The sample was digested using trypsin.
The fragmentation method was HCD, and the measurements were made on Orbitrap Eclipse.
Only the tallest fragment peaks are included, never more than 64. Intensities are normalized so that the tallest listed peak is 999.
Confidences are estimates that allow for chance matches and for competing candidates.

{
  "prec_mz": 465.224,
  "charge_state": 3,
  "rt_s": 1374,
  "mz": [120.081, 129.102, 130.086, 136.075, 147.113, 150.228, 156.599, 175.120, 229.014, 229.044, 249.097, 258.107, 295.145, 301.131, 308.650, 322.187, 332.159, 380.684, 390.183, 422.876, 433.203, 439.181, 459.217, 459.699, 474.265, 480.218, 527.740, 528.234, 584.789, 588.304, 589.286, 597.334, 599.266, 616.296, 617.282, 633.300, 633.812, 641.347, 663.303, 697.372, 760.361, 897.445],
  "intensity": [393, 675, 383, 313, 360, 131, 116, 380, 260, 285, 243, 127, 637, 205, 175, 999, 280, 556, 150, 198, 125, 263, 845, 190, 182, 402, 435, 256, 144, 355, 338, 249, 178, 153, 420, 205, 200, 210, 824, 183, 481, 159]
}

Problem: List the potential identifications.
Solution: QPDRHPPEDFR
How sure: high
Lower-ranked matches: none

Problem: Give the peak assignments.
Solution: 120.08 F immonium | 175.12 y1 | 308.65 b5-18(2+) | 322.19 y2 | 332.16 y5(2+) | 380.68 y6(2+) | 439.18 internal PPED | 459.22 parent-18(3+) | 480.22 b4-17 | 527.74 b9-18(2+) | 528.23 b9-17(2+) | 584.79 y9(2+) | 616.30 b5-18 | 617.28 b5-17 | 633.30 y10(2+) | 663.30 y5 | 760.36 y6

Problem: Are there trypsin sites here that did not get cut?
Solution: Yes: after R4 (1 in all).